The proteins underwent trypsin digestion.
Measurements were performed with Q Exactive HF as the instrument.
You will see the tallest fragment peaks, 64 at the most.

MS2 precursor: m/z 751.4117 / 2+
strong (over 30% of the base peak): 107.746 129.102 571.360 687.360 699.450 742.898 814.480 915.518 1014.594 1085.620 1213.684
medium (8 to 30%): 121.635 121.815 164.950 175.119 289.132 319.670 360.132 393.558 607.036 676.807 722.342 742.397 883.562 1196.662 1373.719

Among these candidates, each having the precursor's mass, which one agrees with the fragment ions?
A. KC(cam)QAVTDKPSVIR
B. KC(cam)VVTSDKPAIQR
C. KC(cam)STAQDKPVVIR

The answer is A.

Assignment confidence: 0.99
Peak labels: 175.119 y1 | 289.132 b2 | 360.132 int. C(cam)QA | 571.360 y5 | 687.360 y12²⁺ | 699.450 y6 | 742.397 precursor-H2O²⁺ | 742.898 precursor-NH3²⁺ | 814.480 y7 | 915.518 y8 | 1014.594 y9 | 1085.620 y10 | 1196.662 y11-NH3 | 1213.684 y11 | 1373.719 y12